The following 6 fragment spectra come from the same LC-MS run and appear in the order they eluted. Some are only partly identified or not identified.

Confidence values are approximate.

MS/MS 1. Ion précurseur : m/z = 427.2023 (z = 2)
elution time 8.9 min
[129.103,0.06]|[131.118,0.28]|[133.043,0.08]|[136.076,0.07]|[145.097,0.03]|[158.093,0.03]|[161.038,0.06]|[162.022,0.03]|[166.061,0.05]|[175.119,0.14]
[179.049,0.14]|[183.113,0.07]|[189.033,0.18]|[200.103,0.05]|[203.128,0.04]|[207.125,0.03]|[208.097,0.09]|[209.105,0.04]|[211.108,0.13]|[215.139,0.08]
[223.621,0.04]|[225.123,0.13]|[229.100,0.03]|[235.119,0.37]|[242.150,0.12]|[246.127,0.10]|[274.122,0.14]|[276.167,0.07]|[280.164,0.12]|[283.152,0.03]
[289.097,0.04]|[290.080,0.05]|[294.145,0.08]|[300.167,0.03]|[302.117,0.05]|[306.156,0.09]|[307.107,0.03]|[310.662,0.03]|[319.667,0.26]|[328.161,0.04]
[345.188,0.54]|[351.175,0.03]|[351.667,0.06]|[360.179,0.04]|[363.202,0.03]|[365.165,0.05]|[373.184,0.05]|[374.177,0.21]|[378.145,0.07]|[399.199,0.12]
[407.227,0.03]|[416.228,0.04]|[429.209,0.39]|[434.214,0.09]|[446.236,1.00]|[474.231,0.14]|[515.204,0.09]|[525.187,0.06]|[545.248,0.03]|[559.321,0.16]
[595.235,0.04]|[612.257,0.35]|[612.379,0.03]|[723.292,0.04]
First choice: LQPHAQC(cam) [0.90]
Interpreted peaks:
[129.103,0.06] n/a|[131.118,0.28] n/a|[133.043,0.08] Imm-C(cam)|[136.076,0.07] n/a|[145.097,0.03] n/a|[158.093,0.03] n/a|[161.038,0.06] y1-H2O|[162.022,0.03] n/a|[166.061,0.05] n/a|[175.119,0.14] n/a
[179.049,0.14] y1|[183.113,0.07] n/a|[189.033,0.18] n/a|[200.103,0.05] n/a|[203.128,0.04] n/a|[207.125,0.03] n/a|[208.097,0.09] n/a|[209.105,0.04] n/a|[211.108,0.13] n/a|[215.139,0.08] n/a
[223.621,0.04] n/a|[225.123,0.13] b2-NH3|[229.100,0.03] n/a|[235.119,0.37] n/a|[242.150,0.12] b2|[246.127,0.10] n/a|[274.122,0.14] n/a|[276.167,0.07] n/a|[280.164,0.12] n/a|[283.152,0.03] n/a
[289.097,0.04] y2-H2O|[290.080,0.05] y2-NH3|[294.145,0.08] n/a|[300.167,0.03] n/a|[302.117,0.05] n/a|[306.156,0.09] n/a|[307.107,0.03] y2|[310.662,0.03] n/a|[319.667,0.26] n/a|[328.161,0.04] n/a
[345.188,0.54] n/a|[351.175,0.03] n/a|[351.667,0.06] n/a|[360.179,0.04] n/a|[363.202,0.03] n/a|[365.165,0.05] n/a|[373.184,0.05] n/a|[374.177,0.21] n/a|[378.145,0.07] y3|[399.199,0.12] n/a
[407.227,0.03] n/a|[416.228,0.04] n/a|[429.209,0.39] n/a|[434.214,0.09] n/a|[446.236,1.00] n/a|[474.231,0.14] n/a|[515.204,0.09] y4|[525.187,0.06] n/a|[545.248,0.03] n/a|[559.321,0.16] n/a
[595.235,0.04] y5-NH3|[612.257,0.35] y5|[612.379,0.03] n/a|[723.292,0.04] y6-NH3

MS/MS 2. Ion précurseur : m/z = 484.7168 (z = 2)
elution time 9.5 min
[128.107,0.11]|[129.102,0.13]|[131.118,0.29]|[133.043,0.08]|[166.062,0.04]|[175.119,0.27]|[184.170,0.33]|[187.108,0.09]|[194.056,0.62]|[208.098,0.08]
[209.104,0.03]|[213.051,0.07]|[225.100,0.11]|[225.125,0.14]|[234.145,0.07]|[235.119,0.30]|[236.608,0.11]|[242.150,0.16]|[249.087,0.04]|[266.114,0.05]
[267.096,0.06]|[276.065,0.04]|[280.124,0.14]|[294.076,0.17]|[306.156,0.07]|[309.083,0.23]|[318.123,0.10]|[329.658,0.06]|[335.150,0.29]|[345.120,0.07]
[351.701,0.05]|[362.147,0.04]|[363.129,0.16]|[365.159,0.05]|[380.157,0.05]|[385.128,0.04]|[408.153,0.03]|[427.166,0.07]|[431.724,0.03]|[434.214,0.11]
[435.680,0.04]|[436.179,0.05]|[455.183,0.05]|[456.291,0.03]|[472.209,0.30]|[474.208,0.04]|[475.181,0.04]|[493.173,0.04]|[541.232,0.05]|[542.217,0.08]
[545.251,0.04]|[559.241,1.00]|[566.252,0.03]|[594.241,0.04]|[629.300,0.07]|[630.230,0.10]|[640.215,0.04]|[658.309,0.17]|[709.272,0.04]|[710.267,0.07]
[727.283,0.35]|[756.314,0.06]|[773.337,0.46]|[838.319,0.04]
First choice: LQPHAQC(cam)D [0.80]
Interpreted peaks:
[128.107,0.11] n/a|[129.102,0.13] n/a|[131.118,0.29] n/a|[133.043,0.08] Imm-C(cam)|[166.062,0.04] n/a|[175.119,0.27] n/a|[184.170,0.33] n/a|[187.108,0.09] n/a|[194.056,0.62] n/a|[208.098,0.08] n/a
[209.104,0.03] n/a|[213.051,0.07] n/a|[225.100,0.11] n/a|[225.125,0.14] b2-NH3|[234.145,0.07] n/a|[235.119,0.30] n/a|[236.608,0.11] n/a|[242.150,0.16] b2|[249.087,0.04] n/a|[266.114,0.05] n/a
[267.096,0.06] n/a|[276.065,0.04] y2-H2O|[280.124,0.14] n/a|[294.076,0.17] y2|[306.156,0.07] n/a|[309.083,0.23] n/a|[318.123,0.10] n/a|[329.658,0.06] n/a|[335.150,0.29] n/a|[345.120,0.07] n/a
[351.701,0.05] n/a|[362.147,0.04] n/a|[363.129,0.16] n/a|[365.159,0.05] n/a|[380.157,0.05] n/a|[385.128,0.04] n/a|[408.153,0.03] n/a|[427.166,0.07] n/a|[431.724,0.03] n/a|[434.214,0.11] n/a
[435.680,0.04] n/a|[436.179,0.05] n/a|[455.183,0.05] n/a|[456.291,0.03] n/a|[472.209,0.30] n/a|[474.208,0.04] n/a|[475.181,0.04] n/a|[493.173,0.04] y4|[541.232,0.05] n/a|[542.217,0.08] n/a
[545.251,0.04] n/a|[559.241,1.00] n/a|[566.252,0.03] n/a|[594.241,0.04] n/a|[629.300,0.07] n/a|[630.230,0.10] y5|[640.215,0.04] n/a|[658.309,0.17] n/a|[709.272,0.04] y6-H2O|[710.267,0.07] n/a
[727.283,0.35] y6|[756.314,0.06] n/a|[773.337,0.46] n/a|[838.319,0.04] y7-NH3

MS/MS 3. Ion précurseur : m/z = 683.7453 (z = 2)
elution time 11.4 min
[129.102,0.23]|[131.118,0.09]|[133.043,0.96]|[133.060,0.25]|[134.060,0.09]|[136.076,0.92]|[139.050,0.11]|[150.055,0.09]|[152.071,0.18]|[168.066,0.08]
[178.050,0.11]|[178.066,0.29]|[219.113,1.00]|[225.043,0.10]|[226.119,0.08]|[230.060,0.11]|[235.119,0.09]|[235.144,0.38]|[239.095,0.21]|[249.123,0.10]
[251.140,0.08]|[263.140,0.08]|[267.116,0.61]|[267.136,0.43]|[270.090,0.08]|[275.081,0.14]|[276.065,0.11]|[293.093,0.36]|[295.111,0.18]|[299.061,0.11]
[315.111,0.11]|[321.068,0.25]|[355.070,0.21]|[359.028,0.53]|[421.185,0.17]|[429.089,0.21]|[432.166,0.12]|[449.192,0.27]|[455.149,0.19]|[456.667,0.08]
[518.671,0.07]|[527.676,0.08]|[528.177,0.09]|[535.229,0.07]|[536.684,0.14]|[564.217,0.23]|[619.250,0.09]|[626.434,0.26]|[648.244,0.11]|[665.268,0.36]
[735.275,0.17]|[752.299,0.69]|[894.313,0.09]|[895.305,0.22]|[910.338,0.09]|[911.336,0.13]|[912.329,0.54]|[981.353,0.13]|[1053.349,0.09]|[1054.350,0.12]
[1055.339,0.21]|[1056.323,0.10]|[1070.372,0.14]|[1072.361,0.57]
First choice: YMC(cam)C(cam)NTNKC(cam)N picked at isotope +2 [0.55]; alternatively YMC(cam)C(cam)N(deam)TNKC(cam)N picked at isotope +1 [0.20]
The 1 Da shift has two readings: isotope or deamidation.
Interpreted peaks under the best match:
[129.102,0.23] n/a|[131.118,0.09] n/a|[133.043,0.96] Imm-C(cam)|[133.060,0.25] y1|[134.060,0.09] n/a|[136.076,0.92] Imm-Y|[139.050,0.11] n/a|[150.055,0.09] n/a|[152.071,0.18] n/a|[168.066,0.08] n/a
[178.050,0.11] n/a|[178.066,0.29] n/a|[219.113,1.00] n/a|[225.043,0.10] n/a|[226.119,0.08] n/a|[230.060,0.11] n/a|[235.119,0.09] n/a|[235.144,0.38] n/a|[239.095,0.21] n/a|[249.123,0.10] n/a
[251.140,0.08] n/a|[263.140,0.08] n/a|[267.116,0.61] a2|[267.136,0.43] n/a|[270.090,0.08] n/a|[275.081,0.14] y2-H2O|[276.065,0.11] y2-NH3|[293.093,0.36] y2|[295.111,0.18] b2|[299.061,0.11] n/a
[315.111,0.11] n/a|[321.068,0.25] n/a|[355.070,0.21] n/a|[359.028,0.53] n/a|[421.185,0.17] y3|[429.089,0.21] n/a|[432.166,0.12] n/a|[449.192,0.27] n/a|[455.149,0.19] b3|[456.667,0.08] n/a
[518.671,0.07] n/a|[527.676,0.08] n/a|[528.177,0.09] n/a|[535.229,0.07] y4|[536.684,0.14] n/a|[564.217,0.23] n/a|[619.250,0.09] y5-NH3|[626.434,0.26] n/a|[648.244,0.11] n/a|[665.268,0.36] n/a
[735.275,0.17] n/a|[752.299,0.69] n/a|[894.313,0.09] n/a|[895.305,0.22] n/a|[910.338,0.09] y7|[911.336,0.13] y7 13C|[912.329,0.54] n/a|[981.353,0.13] n/a|[1053.349,0.09] y8-NH3|[1054.350,0.12] y8-NH3 13C
[1055.339,0.21] n/a|[1056.323,0.10] n/a|[1070.372,0.14] y8|[1072.361,0.57] n/a

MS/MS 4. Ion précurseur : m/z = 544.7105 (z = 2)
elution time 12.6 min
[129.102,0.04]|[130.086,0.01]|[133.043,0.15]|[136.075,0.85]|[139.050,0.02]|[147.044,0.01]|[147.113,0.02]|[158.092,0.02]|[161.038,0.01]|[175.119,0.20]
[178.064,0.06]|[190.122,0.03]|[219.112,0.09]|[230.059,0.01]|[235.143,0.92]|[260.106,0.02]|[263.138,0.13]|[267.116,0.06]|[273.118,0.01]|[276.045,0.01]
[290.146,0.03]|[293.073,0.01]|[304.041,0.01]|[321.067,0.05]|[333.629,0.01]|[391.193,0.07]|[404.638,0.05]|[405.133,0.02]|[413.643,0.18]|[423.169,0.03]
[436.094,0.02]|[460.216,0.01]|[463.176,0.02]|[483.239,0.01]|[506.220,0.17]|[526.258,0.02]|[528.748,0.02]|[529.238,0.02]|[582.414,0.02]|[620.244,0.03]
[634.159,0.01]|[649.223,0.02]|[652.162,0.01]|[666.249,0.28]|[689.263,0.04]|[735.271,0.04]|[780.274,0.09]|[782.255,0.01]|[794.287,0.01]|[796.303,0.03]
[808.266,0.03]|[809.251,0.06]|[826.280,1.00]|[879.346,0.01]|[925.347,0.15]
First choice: YVC(cam)C(cam)N(deam)TDR [0.99]
Interpreted peaks:
[129.102,0.04] n/a|[130.086,0.01] n/a|[133.043,0.15] Imm-C(cam)|[136.075,0.85] Imm-Y|[139.050,0.02] n/a|[147.044,0.01] n/a|[147.113,0.02] n/a|[158.092,0.02] y1-NH3|[161.038,0.01] n/a|[175.119,0.20] y1
[178.064,0.06] n/a|[190.122,0.03] n/a|[219.112,0.09] n/a|[230.059,0.01] n/a|[235.143,0.92] a2|[260.106,0.02] internal VC(cam)|[263.138,0.13] b2|[267.116,0.06] n/a|[273.118,0.01] y2-NH3|[276.045,0.01] n/a
[290.146,0.03] y2|[293.073,0.01] internal C(cam)C(cam)-CO|[304.041,0.01] n/a|[321.067,0.05] internal C(cam)C(cam)|[333.629,0.01] y5(2+)|[391.193,0.07] y3|[404.638,0.05] y6-H2O(2+)|[405.133,0.02] y6-NH3(2+)|[413.643,0.18] y6(2+)|[423.169,0.03] b3
[436.094,0.02] internal C(cam)C(cam)N(deam)|[460.216,0.01] n/a|[463.176,0.02] y7(2+)|[483.239,0.01] n/a|[506.220,0.17] y4|[526.258,0.02] n/a|[528.748,0.02] n/a|[529.238,0.02] n/a|[582.414,0.02] n/a|[620.244,0.03] n/a
[634.159,0.01] n/a|[649.223,0.02] y5-NH3|[652.162,0.01] n/a|[666.249,0.28] y5|[689.263,0.04] n/a|[735.271,0.04] n/a|[780.274,0.09] n/a|[782.255,0.01] n/a|[794.287,0.01] n/a|[796.303,0.03] n/a
[808.266,0.03] y6-H2O|[809.251,0.06] y6-NH3|[826.280,1.00] y6|[879.346,0.01] n/a|[925.347,0.15] y7

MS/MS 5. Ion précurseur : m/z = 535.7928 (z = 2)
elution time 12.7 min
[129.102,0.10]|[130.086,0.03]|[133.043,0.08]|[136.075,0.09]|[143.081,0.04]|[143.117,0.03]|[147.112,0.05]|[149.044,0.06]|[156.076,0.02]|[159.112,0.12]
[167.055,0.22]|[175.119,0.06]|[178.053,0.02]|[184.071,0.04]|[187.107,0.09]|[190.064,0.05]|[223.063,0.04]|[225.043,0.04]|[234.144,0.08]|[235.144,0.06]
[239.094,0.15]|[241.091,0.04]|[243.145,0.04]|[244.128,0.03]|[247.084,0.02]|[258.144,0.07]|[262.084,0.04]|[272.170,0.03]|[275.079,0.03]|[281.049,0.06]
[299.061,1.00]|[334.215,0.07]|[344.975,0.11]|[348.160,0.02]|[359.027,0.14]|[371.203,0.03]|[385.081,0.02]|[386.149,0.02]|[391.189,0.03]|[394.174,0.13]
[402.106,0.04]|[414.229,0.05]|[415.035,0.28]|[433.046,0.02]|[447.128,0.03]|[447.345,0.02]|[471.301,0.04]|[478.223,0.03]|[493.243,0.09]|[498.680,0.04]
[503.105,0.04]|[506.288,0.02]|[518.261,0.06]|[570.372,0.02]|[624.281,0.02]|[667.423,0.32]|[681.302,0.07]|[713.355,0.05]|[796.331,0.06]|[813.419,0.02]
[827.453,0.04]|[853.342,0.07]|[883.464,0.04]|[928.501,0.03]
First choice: SVAVVQDHSK picked at isotope +1 [0.70]
Interpreted peaks:
[129.102,0.10] y1-H2O|[130.086,0.03] y1-NH3|[133.043,0.08] n/a|[136.075,0.09] n/a|[143.081,0.04] n/a|[143.117,0.03] n/a|[147.112,0.05] y1|[149.044,0.06] n/a|[156.076,0.02] n/a|[159.112,0.12] a2
[167.055,0.22] n/a|[175.119,0.06] n/a|[178.053,0.02] n/a|[184.071,0.04] n/a|[187.107,0.09] b2|[190.064,0.05] n/a|[223.063,0.04] n/a|[225.043,0.04] n/a|[234.144,0.08] y2|[235.144,0.06] n/a
[239.094,0.15] n/a|[241.091,0.04] n/a|[243.145,0.04] n/a|[244.128,0.03] n/a|[247.084,0.02] n/a|[258.144,0.07] b3|[262.084,0.04] n/a|[272.170,0.03] n/a|[275.079,0.03] n/a|[281.049,0.06] n/a
[299.061,1.00] n/a|[334.215,0.07] n/a|[344.975,0.11] n/a|[348.160,0.02] n/a|[359.027,0.14] n/a|[371.203,0.03] y3|[385.081,0.02] n/a|[386.149,0.02] n/a|[391.189,0.03] n/a|[394.174,0.13] n/a
[402.106,0.04] n/a|[414.229,0.05] n/a|[415.035,0.28] n/a|[433.046,0.02] n/a|[447.128,0.03] n/a|[447.345,0.02] n/a|[471.301,0.04] n/a|[478.223,0.03] n/a|[493.243,0.09] n/a|[498.680,0.04] n/a
[503.105,0.04] n/a|[506.288,0.02] n/a|[518.261,0.06] n/a|[570.372,0.02] n/a|[624.281,0.02] n/a|[667.423,0.32] n/a|[681.302,0.07] n/a|[713.355,0.05] y6|[796.331,0.06] n/a|[813.419,0.02] n/a
[827.453,0.04] n/a|[853.342,0.07] n/a|[883.464,0.04] y8|[928.501,0.03] n/a

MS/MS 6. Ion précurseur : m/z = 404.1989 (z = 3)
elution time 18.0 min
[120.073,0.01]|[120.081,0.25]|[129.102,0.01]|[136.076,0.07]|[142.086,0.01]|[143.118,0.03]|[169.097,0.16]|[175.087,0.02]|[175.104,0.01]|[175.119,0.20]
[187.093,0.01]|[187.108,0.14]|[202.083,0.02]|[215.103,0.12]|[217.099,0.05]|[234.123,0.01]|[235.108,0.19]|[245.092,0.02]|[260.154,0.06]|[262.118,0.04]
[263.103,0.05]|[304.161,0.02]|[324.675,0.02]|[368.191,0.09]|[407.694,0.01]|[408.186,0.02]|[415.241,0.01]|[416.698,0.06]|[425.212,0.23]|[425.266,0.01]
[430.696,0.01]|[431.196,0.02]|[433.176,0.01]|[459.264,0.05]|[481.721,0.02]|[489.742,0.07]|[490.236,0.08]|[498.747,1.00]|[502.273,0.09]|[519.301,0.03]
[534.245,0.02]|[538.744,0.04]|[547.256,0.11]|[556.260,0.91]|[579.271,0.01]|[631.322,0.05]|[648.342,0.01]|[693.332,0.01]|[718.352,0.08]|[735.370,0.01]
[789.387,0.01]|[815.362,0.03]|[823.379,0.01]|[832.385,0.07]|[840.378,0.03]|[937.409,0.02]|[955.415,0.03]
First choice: VDFNSESTRR [0.99]
Interpreted peaks:
[120.073,0.01] n/a|[120.081,0.25] Imm-F|[129.102,0.01] n/a|[136.076,0.07] n/a|[142.086,0.01] n/a|[143.118,0.03] n/a|[169.097,0.16] n/a|[175.087,0.02] n/a|[175.104,0.01] n/a|[175.119,0.20] y1
[187.093,0.01] n/a|[187.108,0.14] a2|[202.083,0.02] internal NS|[215.103,0.12] b2|[217.099,0.05] n/a|[234.123,0.01] internal FN-CO|[235.108,0.19] internal DF-CO|[245.092,0.02] n/a|[260.154,0.06] y4(2+)|[262.118,0.04] internal FN
[263.103,0.05] internal DF|[304.161,0.02] n/a|[324.675,0.02] y5(2+)|[368.191,0.09] y6(2+)|[407.694,0.01] n/a|[408.186,0.02] n/a|[415.241,0.01] y3-NH3|[416.698,0.06] y7-NH3(2+)|[425.212,0.23] y7(2+)|[425.266,0.01] n/a
[430.696,0.01] n/a|[431.196,0.02] n/a|[433.176,0.01] n/a|[459.264,0.05] n/a|[481.721,0.02] n/a|[489.742,0.07] y8-H2O(2+)|[490.236,0.08] y8-NH3(2+)|[498.747,1.00] y8(2+)|[502.273,0.09] y4-NH3|[519.301,0.03] y4
[534.245,0.02] n/a|[538.744,0.04] n/a|[547.256,0.11] y9-H2O(2+)|[556.260,0.91] y9(2+)|[579.271,0.01] n/a|[631.322,0.05] y5-NH3|[648.342,0.01] y5|[693.332,0.01] n/a|[718.352,0.08] y6-NH3|[735.370,0.01] y6
[789.387,0.01] n/a|[815.362,0.03] n/a|[823.379,0.01] n/a|[832.385,0.07] y7-NH3|[840.378,0.03] n/a|[937.409,0.02] n/a|[955.415,0.03] n/a

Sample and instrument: Organisms in this study: Naja mossambica and Naja nigricincta nigricincta. Sample details: material: venom; extract: unstained SDS-PAGE, in-gel trypsin digestion; method: DDA re-run with precursor exclusion list. Proteins were subjected to digestion with trypsin.